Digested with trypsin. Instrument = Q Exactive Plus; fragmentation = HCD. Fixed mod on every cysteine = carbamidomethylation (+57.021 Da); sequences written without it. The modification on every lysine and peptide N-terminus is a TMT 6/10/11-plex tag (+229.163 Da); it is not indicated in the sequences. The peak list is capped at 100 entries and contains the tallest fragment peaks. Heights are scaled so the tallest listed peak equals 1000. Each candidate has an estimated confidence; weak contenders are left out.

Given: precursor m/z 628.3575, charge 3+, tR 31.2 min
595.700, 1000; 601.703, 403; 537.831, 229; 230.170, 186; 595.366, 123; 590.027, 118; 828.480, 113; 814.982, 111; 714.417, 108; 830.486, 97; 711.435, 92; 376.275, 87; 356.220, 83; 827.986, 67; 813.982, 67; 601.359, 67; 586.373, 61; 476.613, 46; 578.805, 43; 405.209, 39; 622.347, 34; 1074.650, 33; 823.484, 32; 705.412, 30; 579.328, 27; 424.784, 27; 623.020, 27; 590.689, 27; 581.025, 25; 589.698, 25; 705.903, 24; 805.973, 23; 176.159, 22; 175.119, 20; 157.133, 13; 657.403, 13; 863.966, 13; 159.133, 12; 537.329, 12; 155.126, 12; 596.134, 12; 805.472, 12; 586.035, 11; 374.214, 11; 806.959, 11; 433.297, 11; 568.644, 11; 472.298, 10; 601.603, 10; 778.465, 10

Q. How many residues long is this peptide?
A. Residues: 9.

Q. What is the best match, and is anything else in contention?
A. LERT[Phospho]PEKDK - probable, 95%

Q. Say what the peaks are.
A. 595.700 -> prec-H3PO4^3+ | 537.831 -> y5^2+ | 230.170 -> tag ion | 711.435 -> b4-H3PO4 | 376.275 -> y1 | 356.220 -> b4-H3PO4^2+ | 405.209 -> b4^2+ | 1074.650 -> y5 | 705.412 -> b8-H3PO4^2+ | 424.784 -> y3^2+ | 657.403 -> y7-H3PO4^2+ | 472.298 -> b2

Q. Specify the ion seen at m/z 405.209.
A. The m/z 405.209 peak is b4^2+, meaning the first 4 residues (LERT), charge 2+.